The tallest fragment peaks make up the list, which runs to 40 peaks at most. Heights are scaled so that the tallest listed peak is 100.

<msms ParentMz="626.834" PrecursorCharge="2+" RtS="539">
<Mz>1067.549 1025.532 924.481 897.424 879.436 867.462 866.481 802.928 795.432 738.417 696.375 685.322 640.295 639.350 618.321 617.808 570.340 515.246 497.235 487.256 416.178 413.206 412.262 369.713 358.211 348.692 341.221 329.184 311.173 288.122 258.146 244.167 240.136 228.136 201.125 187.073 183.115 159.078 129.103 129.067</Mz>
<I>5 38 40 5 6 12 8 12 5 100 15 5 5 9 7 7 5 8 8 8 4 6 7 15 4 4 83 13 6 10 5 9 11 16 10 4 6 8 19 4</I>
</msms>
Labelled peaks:
  244.167 y(2)
  341.221 y(3)
  412.262 y(4)
  738.417 y(8)
  369.713 y(8)++
  867.462 y(9)
  924.481 y(10)
  1025.532 y(11)
  129.067 b(2)
  228.136 b(3)
  329.184 b(4)
  515.246 b(6)
  129.103 y(1)-H2O
  311.173 b(4)-H2O
  497.235 b(6)-H2O
  487.256 a(6)
  618.321 p-NH3++
  159.078 int. TG
  183.115 int. VT-H2O
  187.073 int. GE
  201.125 int. VT
  240.136 int. AAP
  258.146 int. GVT
  288.122 int. TGE
Likeliest peptide: AGVTGEPASAAPPK (0.99)
Mods: none
Formula: C54H89N15O19
Intensity explained: 81%
Cleavages seen: 8 of 13
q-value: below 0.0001
Taxon: Acididesulfobacillus acetoxydans
Order not shown by the fragments: A1-G2, P7-A10, P13-K14

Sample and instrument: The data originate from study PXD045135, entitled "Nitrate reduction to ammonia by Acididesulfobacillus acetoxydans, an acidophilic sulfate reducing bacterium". The sample is from Acididesulfobacillus acetoxydans. Recorded for this sample: strain: DSM 29876; material: cells; medium: anoxic basal medium with glycerol and yeast extract; time: mid-exponential phase; treatment: sulfate as electron acceptor (20 mM sulfate). The peptides come from proteins digested with trypsin. Fragmentation by HCD; spectra measured on Orbitrap Exploris 480.